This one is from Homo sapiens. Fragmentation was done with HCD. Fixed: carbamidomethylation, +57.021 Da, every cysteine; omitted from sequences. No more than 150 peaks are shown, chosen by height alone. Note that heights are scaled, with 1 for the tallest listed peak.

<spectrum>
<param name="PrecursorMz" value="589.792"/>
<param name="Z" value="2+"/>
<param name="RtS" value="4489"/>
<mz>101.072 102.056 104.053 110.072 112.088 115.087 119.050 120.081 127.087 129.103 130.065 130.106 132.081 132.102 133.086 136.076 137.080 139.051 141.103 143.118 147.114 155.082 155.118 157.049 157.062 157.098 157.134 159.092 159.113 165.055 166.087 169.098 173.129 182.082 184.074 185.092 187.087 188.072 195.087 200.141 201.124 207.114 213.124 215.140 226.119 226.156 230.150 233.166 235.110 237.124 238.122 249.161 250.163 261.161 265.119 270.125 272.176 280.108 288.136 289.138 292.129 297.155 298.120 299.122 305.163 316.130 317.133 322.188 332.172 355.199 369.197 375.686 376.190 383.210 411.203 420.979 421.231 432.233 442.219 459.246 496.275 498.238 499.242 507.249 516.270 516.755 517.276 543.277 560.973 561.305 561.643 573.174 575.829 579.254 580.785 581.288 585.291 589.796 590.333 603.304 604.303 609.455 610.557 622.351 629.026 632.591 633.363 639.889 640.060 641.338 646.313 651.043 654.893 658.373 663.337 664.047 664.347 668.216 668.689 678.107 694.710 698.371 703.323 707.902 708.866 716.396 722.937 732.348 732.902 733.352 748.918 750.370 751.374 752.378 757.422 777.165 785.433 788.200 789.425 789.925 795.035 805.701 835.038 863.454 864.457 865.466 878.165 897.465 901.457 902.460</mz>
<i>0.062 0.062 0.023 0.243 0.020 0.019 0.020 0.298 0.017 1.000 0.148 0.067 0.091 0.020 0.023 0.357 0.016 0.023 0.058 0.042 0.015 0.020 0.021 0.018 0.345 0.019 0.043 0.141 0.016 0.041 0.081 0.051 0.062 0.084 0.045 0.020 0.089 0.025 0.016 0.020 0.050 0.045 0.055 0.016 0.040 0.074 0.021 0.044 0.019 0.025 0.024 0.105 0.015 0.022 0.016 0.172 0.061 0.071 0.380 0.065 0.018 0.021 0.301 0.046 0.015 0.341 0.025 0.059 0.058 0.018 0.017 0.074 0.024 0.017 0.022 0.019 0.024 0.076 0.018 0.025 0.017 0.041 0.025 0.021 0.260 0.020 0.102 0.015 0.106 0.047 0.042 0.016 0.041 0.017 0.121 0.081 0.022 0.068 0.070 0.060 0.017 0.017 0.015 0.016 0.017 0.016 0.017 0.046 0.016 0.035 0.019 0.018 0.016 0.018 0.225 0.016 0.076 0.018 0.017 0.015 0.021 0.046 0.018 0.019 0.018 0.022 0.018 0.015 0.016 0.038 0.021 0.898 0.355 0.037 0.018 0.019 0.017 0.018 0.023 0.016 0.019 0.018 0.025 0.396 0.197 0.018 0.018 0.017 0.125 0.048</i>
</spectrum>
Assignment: EWLSFGHRF (confidence 50%); EWISFGHRF (confidence 50%)
Leucine and isoleucine cannot be told apart here.
Labelled peaks under the best match: a1 102.056; immonium H 110.072; immonium R-NH3 112.088; immonium F 120.081; immonium W 159.092; y1 166.087; int. LS-CO 173.129; int. GH 195.087; int. LS 201.124; int. SF-CO 207.114; int. SF 235.110; a2 288.136; a2+i 289.138; int. SFG 292.129; b2-H2O 298.120; b2-H2O+i 299.122; y2-NH3 305.163; b2 316.130; b2+i 317.133; y2 322.188; y5^2 332.172; y6^2 375.686; y6^2+i 376.190; b3-H2O 411.203; y7^2 432.233; y3-NH3 442.219; y3 459.246; b4-H2O 498.238; b4-H2O+i 499.242; b8^2 507.249; y4 516.270; y8-NH3^2 516.755; y4+i 517.276; parent-H2O^2 580.785; parent-H2O^2+i 581.288; parent^2 589.796; y5-NH3 646.313; y5 663.337; y6-NH3 733.352; y6 750.370; y6+i 751.374; y6+2i 752.378; y7 863.454; y7+i 864.457; y7+2i 865.466